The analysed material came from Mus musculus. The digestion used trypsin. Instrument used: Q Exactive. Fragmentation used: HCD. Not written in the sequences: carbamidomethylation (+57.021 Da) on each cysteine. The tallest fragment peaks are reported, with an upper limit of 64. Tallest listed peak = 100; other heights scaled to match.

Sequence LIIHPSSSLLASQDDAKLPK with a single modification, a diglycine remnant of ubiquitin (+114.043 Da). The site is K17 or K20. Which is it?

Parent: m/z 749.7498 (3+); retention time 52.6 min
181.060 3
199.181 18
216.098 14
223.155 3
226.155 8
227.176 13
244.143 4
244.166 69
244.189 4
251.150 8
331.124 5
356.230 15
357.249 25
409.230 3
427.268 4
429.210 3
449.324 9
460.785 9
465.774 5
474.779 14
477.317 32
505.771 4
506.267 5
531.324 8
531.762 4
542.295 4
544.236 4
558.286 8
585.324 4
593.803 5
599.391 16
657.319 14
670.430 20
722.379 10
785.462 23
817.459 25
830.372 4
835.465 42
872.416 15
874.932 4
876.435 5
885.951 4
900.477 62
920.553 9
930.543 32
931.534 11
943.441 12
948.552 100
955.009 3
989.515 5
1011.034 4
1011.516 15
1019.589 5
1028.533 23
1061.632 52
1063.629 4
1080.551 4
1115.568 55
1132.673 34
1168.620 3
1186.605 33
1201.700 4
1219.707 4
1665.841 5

There is a fit between y2 at 244.166 and y3 at 357.249 and K17, and none between y2 at 244.166 and y3 at 357.249 and K20. Result: site K17, LIIHPSSSLLASQDDAK(gg)LPK.

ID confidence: firm
Interpreted peaks:
| m/z | ion |
|---|---|
| 948.552 | b9 |
| 244.166 | y2 |
| 900.477 | y7 |
| 1115.568 | y9 |
| 1061.632 | b10 |
| 835.465 | b8 |
| 1132.673 | b11 |
| 1186.605 | y10 |
| 477.317 | b4 |
| 930.543 | b9-H2O |
| 817.459 | b8-H2O |
| 357.249 | y3 |
| 1028.533 | y8 |
| 670.430 | y5 |
| 199.181 | a2 |
| 599.391 | y4 |
| 356.230 | internal K(gg)L |
| 1011.516 | y8-NH3 |
| 474.779 | b9++ |
| 216.098 | internal SQ |
| 227.176 | b2 |
| 920.553 | a9 |
| 449.324 | a4 |
| 531.324 | b10++ |
| 558.286 | y9++ |
| 251.150 | internal IH |
| 226.155 | y2-H2O |
| 465.774 | b9-H2O++ |
| 593.803 | y10++ |
| 331.124 | internal SQD |
| 427.268 | internal AK(gg)L |
| 542.295 | internal DAK(gg)L |
| 1201.700 | b12-H2O |
| 505.771 | y8-H2O++ |
| 1219.707 | b12 |
| 585.324 | internal PSSSLL |
| 544.236 | internal DDAK(gg) |
| 1011.034 | y18++ |
| 429.210 | internal DAK(gg) |
| 409.230 | b8-H2O++ |
| 223.155 | internal IH-CO |